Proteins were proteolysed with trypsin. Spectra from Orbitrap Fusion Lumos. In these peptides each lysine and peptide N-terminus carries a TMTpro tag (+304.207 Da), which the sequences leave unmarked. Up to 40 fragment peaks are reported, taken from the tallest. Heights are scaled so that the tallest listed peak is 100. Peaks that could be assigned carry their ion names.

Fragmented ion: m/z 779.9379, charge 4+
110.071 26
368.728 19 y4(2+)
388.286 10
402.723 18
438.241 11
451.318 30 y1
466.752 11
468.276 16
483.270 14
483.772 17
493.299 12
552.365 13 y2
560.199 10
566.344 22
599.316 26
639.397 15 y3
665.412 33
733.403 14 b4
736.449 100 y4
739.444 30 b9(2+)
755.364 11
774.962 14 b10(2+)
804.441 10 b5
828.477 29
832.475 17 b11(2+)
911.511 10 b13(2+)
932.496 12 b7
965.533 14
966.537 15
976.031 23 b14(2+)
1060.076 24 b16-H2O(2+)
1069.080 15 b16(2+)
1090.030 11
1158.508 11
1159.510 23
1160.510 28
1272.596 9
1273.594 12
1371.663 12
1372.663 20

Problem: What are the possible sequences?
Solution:
#1 DALEAAGLKADSAEVSMIPSTK (0.99)
Apparently also in the isolation window: YMPESMDIVHYVDK (3+), giving y2 566.344, b2 599.316, y3 665.412, y4 828.477, y5 965.533, b7 1158.508